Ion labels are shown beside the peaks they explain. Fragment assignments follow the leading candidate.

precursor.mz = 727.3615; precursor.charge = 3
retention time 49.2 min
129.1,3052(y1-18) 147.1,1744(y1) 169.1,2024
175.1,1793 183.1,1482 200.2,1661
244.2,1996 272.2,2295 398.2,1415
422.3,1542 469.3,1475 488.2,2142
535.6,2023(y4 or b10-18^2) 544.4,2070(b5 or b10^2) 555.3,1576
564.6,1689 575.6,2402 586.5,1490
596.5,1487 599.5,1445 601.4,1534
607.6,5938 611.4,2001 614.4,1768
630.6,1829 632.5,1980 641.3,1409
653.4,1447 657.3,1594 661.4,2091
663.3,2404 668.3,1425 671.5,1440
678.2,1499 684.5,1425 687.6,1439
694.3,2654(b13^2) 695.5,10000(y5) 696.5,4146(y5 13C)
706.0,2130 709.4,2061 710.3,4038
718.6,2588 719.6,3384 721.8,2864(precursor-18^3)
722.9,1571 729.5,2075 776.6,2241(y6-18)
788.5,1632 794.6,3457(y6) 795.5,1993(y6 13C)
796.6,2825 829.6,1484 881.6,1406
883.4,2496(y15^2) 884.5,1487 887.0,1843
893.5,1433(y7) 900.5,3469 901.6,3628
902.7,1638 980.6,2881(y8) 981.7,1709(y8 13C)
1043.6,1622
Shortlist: {"NSTIKDADKNLSVVC[Carbamidomethyl]DIC[Carbamidomethyl]K": "99%"}
Monoisotopic mass: 2179.0613 Da; Precursor mass error: +0.6 ppm; Bonds covered: 6 of 18; Source protein: Uncharacterized protein (TGME49_284630, A0A125YFC2); Residues: 24-42; Protein's organism: Toxoplasma gondii; Measured neutral mass: 2179.063 Da; Order not fixed by the main ion series: N1-I4, K5-L11, C15-C18

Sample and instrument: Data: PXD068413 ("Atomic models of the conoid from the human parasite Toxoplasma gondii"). Organism of origin: Toxoplasma gondii. Enzyme used for proteolysis: trypsin. For these measurements the instrument was Orbitrap Eclipse. The fragment scans are low resolution (about ±0.5 m/z).